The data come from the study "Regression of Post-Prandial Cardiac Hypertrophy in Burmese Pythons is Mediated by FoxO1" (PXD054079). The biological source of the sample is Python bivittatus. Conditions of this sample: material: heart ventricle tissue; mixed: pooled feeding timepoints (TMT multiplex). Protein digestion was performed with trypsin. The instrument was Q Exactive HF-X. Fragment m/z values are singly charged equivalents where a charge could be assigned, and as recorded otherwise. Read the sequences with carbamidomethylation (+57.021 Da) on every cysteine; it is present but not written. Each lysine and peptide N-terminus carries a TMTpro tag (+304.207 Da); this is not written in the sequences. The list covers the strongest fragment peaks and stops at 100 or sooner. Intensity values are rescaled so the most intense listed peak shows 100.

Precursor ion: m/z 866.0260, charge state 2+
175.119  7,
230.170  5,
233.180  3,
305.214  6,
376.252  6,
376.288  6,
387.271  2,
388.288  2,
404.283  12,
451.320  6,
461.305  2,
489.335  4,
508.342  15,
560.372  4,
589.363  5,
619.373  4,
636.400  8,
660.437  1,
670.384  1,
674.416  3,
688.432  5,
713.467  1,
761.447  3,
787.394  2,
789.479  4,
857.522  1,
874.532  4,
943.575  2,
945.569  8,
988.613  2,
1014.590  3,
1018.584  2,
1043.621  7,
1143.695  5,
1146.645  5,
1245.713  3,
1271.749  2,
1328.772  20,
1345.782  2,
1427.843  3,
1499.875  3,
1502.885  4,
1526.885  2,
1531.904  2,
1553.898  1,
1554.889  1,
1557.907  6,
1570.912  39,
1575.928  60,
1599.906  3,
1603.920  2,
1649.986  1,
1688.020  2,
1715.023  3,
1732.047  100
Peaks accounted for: 175.119: y1, 305.214: tag ion, 376.288: a1, 387.271: y3, 404.283: b1, 461.305: b2, 589.363: b3, 660.437: a4, 688.432: b4, 713.467: y6, 789.479: b5, 1018.584: b7, 1043.621: y9, 1146.645: b8, 1245.713: b9
Best hit: VGQVTTQQVVLVR (confidence 90%)
Modified residues: only the fixed ones | Elemental formula: C70[13C]7H136N20[15N]2O22 | Calculated monoisotopic mass: 1730.0375 Da | Error: -0.0 ppm | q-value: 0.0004 | Source protein: Nectin cell adhesion molecule 3 (NECTIN2, A0A9F2KTT2) | Species: Python bivittatus | Neutral mass: 1730.037 Da | Order not shown by the fragments: T6-Q7, L11-V12